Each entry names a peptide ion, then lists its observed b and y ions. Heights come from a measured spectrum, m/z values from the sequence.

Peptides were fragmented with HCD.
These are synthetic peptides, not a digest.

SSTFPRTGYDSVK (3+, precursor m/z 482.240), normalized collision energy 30
• (147.1128, 361) [y1]
• (175.0713, 191) [b2]
• (246.1812, 64) [y2]
• (333.2133, 159) [y3]
• (511.7669, 1000) [y9^2+]
• (585.3011, 479) [y10^2+]
• (635.8250, 782) [y11^2+]
• (679.3409, 241) [y12^2+]
• (1022.5266, 93) [y9]
• (1112.5007, 20) [b10]

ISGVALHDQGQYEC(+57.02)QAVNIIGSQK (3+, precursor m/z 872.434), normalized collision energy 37
• (147.1128, 112) [y1]
• (201.1234, 189) [b2]
• (258.1448, 286) [b3]
• (275.1714, 147) [y2]
• (357.2133, 62) [b4]
• (362.2034, 269) [y3]
• (419.2249, 1000) [y4]
• (428.2504, 141) [b5]
• (489.7538, 24) [b10^2+]
• (532.3090, 650) [y5]
• (541.3344, 55) [b6]
• (553.7831, 63) [b11^2+]
• (635.3148, 49) [b12^2+]
• (645.3930, 203) [y6]
• (678.3933, 136) [b7]
• (699.8361, 29) [b13^2+]
• (759.4359, 492) [y7]
• (779.8514, 17) [b14^2+]
• (793.4203, 166) [b8]
• (858.5043, 307) [y8]
• (879.3992, 36) [b16^2+]
• (921.4789, 121) [b9]
• (929.5414, 309) [y9]
• (978.5003, 146) [b10]
• (1057.6000, 80) [y10]
• (1106.5588, 340) [b11]
• (1217.6307, 91) [y11]
• (1251.6057, 23) [y23^2+]
• (1269.6222, 95) [b12]
• (1346.6732, 29) [y12]
• (1398.6648, 110) [b13]
• (1509.7366, 15) [y13]
• (1558.6954, 21) [b14]

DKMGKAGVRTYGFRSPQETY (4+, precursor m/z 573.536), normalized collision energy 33
• (182.0812, 1000) [y1]
• (244.1292, 249) [b2]
• (280.6467, 4) [b5^2+]
• (283.1288, 320) [y2]
• (316.1653, 12) [b6^2+]
• (375.1697, 145) [b3]
• (394.2102, 3) [b8^2+]
• (403.2133, 3) [b11^3+]
• (412.1714, 4) [y3]
• (422.2204, 3) [b12^3+]
• (432.1911, 23) [b4]
• (471.2432, 42) [b13^3+]
• (472.2607, 13) [b9^2+]
• (523.2769, 25) [b14^3+]
• (552.2876, 49) [b15^3+]
• (560.2861, 43) [b5]
• (584.6385, 20) [b16^3+]
• (604.3162, 7) [b11^2+]
• (620.6515, 4) [y16^3+]
• (627.3247, 349) [b17^3+]
• (631.3232, 12) [b6]
• (632.8270, 7) [b12^2+]
• (670.3389, 464) [b18^3+]
• (683.3388, 34) [y18^3+]
• (704.0215, 136) [b19^3+]
• (706.3612, 10) [b13^2+]
• (784.4117, 6) [b14^2+]
• (802.3968, 9) [y13^2+]
• (830.9075, 32) [y14^2+]
• (866.4261, 36) [y15^2+]
• (940.4834, 5) [b17^2+]
• (958.9843, 8) [y17^2+]
• (1005.0047, 20) [b18^2+]

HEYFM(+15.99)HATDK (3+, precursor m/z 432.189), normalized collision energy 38
• (147.1128, 417) [y1]
• (262.1397, 395) [y2]
• (267.1088, 1000) [b2]
• (286.1454, 149) [y5^2+]
• (289.1239, 10) [b4^2+]
• (359.6631, 9) [y6^2+]
• (362.6416, 13) [b5^2+]
• (363.1874, 306) [y3]
• (430.1721, 538) [b3]
• (431.1711, 195) [b6^2+]
• (433.1973, 9) [y7^2+]
• (434.2245, 395) [y4]
• (466.6896, 17) [b7^2+]
• (571.2834, 160) [y5]
• (574.7269, 3) [b9^2+]
• (577.2405, 269) [b4]
• (579.2502, 12) [y9^2+]
• (718.3188, 16) [y6]
• (724.2759, 120) [b5]
• (861.3348, 4) [b6]
• (865.3873, 9) [y7]

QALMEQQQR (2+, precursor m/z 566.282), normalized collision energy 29
• (175.1190, 149) [y1]
• (200.1030, 296) [b2]
• (280.1510, 6) [y4^2+]
• (303.1775, 147) [y2]
• (313.1870, 275) [b3]
• (344.6723, 10) [y5^2+]
• (410.1925, 133) [y6^2+]
• (431.2361, 233) [y3]
• (444.2275, 18) [b4]
• (466.7346, 51) [y7^2+]
• (502.2531, 6) [y8^2+]
• (559.2947, 614) [y4]
• (573.2701, 14) [b5]
• (688.3373, 1000) [y5]
• (701.3287, 7) [b6]
• (819.3777, 954) [y6]
• (932.4619, 828) [y7]
• (957.4459, 5) [b8]
• (1003.4990, 149) [y8]

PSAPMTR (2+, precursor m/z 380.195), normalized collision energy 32
• (175.1190, 230) [y1]
• (185.0921, 194) [b2]
• (252.6336, 73) [y4^2+]
• (256.1292, 51) [b3]
• (276.1666, 17) [y2]
• (407.2071, 46) [y3]
• (504.2599, 575) [y4]
• (575.2970, 397) [y5]
• (662.3290, 1000) [y6]